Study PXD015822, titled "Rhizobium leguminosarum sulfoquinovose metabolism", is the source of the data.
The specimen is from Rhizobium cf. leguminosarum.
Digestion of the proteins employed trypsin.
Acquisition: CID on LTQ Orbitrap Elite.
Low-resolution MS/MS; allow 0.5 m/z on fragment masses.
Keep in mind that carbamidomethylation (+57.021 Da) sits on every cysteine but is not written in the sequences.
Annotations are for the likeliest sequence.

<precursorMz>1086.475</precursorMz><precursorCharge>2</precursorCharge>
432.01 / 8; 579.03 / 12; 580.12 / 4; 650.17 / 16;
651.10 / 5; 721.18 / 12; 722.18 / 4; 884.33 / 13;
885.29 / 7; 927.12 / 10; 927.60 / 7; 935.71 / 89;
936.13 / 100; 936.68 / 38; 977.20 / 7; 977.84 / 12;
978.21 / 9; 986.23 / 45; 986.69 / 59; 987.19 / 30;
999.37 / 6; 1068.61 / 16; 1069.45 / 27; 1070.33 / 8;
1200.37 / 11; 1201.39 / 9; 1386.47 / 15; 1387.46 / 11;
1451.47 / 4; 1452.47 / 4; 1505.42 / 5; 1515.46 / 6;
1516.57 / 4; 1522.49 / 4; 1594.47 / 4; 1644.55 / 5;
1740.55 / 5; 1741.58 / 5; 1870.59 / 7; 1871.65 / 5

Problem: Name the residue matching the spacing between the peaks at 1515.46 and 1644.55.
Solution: The residue matching the gap of 129.09 is glutamate (E), residue mass 129.04.

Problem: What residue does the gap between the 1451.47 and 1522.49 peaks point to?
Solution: The two peaks differ by 71.02; this matches alanine (A), residue mass 71.04.

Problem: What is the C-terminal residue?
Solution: R = arginine.

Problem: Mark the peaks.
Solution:
936.13 y16²⁺
986.69 y17²⁺
1069.45 y9-NH3 or b10-NH3
650.17 y5
1386.47 y12
884.33 y7
579.03 y4
721.18 y6
1200.37 y10
1387.46 y12 iso1
1201.39 y10 iso1
432.01 y3
885.29 y7 iso1
977.20 y17-H2O²⁺
1870.59 y16
1515.46 y13
999.37 y8
651.10 y5 iso1
1741.58 b16 iso1
1644.55 y14
1740.55 b16
1505.42 b14-NH3
1871.65 y16 iso1
580.12 y4 iso1
1452.47 b13 iso1
1516.57 y13 iso1
722.18 y6 iso1
1522.49 b14
1451.47 b13

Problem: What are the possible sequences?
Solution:
1. TVTPEEEGENSDYAAFEQR, confident

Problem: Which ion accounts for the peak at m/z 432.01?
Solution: The peak at m/z 432.01 belongs to y3, i.e. the last 3 residues (EQR), charge 1+.

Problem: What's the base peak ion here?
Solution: m/z: 936.13 | Ion: y16²⁺ | Description: the last 16 residues (PEEEGENSDYAAFEQR), charge 2+

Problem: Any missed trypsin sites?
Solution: No, none.